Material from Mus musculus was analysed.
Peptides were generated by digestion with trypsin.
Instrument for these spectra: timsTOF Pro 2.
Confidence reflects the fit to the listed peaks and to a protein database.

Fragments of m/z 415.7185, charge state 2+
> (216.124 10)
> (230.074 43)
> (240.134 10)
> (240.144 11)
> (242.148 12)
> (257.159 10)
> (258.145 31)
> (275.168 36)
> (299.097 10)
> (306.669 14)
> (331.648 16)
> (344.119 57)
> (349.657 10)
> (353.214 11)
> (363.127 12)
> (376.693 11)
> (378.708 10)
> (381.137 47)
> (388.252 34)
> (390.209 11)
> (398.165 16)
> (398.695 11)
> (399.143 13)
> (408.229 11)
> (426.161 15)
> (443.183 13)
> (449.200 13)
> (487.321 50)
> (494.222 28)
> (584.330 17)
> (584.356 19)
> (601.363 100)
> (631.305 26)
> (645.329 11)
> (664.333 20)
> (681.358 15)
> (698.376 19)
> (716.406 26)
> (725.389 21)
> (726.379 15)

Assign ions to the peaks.
275.168 is y2, 388.252 is y3, 487.321 is y4, 601.363 is y5, 230.074 is b2, 344.119 is b3, 443.183 is b4, 257.159 is y2-H2O, 258.145 is y2-NH3, 584.330 is y5-NH3, 698.376 is y6-NH3, 426.161 is b4-NH3, 242.148 is LQ internal

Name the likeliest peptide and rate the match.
{"DNNVLQK": "fairly high, 90%"}

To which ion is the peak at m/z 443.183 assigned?
At m/z 443.183: b4, corresponding to the first 4 residues (DNNV), charge 1+.

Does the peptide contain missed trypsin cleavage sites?
No.